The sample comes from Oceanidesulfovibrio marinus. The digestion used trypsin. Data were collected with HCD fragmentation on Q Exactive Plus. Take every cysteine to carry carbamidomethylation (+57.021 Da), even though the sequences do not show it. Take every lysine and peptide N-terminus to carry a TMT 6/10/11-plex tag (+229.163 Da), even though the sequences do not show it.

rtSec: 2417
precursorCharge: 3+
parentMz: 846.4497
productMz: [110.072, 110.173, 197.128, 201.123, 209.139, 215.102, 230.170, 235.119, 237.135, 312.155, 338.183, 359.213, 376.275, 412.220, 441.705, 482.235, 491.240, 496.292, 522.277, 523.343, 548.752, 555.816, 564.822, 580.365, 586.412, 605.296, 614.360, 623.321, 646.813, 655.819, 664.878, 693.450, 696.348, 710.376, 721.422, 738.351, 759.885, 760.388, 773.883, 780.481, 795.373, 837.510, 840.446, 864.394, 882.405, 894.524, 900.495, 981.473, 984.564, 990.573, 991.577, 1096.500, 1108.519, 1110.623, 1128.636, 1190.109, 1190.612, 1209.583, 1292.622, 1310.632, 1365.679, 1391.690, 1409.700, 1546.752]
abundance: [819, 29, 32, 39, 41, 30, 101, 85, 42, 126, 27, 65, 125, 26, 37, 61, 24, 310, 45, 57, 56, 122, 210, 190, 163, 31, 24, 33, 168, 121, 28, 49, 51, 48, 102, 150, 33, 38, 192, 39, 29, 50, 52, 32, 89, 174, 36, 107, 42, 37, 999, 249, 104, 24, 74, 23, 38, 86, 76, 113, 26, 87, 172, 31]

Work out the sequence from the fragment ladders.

The precursor, m/z 846.4497 with charge state 3+, has neutral mass 2536.327 Da.

In the y series, reading runs from the C-terminus and begins at water plus a proton (19.018):
y1 376.275: +357.257 = K(+229.16)
y2 523.343: +147.068 = F
y3 580.365: +57.022 = G
y4 693.450: +113.085 = L/I
y5 780.481: +87.031 = S
y6 837.510: +57.029 = G
y7 894.524: +57.014 = G
y8 991.577: +97.053 = P
y9 1128.636: +137.059 = H
From the end of the y ladder to the whole peptide (MH+): 1408.70 = a stretch of undetermined residues

b series | from N-terminus | start H+ (1.007):
b1 359.213: +358.206 = E with the terminal +229.16
b2 522.277: +163.064 = Y
b3 623.321: +101.044 = T
b4 738.351: +115.030 = D
b5 795.373: +57.022 = G
b6 882.405: +87.032 = S
b7 981.473: +99.068 = V
b8 1096.500: +115.027 = D
b9 1209.583: +113.083 = L/I
b10 1310.632: +101.049 = T
b11 1409.700: +99.068 = V
b12 1546.752: +137.052 = H

Peptide: EYTDGSVDITVHPGGSLGFK | calculated mass: 2536.322 Da. The ladders do not distinguish L from I.

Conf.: very strong, 99%
Explained peaks:
y8: 991.577
imm. H: 110.072
y8(2+): 496.292
b8: 1096.500
y9(2+): 564.822
b12(2+): 773.883
y3: 580.365
y7: 894.524
b11: 1409.700
b4: 738.351
y1: 376.275
y9-H2O(2+): 555.816
b10: 1310.632
b7: 981.473
y12(2+): 721.422
cleaved tag: 230.170
b6: 882.405
b11-H2O: 1391.690
b9: 1209.583
internal HP: 235.119
b10-H2O: 1292.622
y9: 1128.636
b1: 359.213
y2: 523.343
prec-H2O(3+): 840.446
y6: 837.510
y4: 693.450
b2: 522.277
internal VH: 237.135
internal VH-CO: 209.139
y5: 780.481
internal TV: 201.123
y16(2+): 900.495
b3: 623.321
b6-H2O: 864.394
b12: 1546.752
internal VD: 215.102
b5: 795.373
y11(2+): 664.878
internal TVH: 338.183
internal PGGSL: 412.220
y9-H2O: 1110.623
y10(2+): 614.360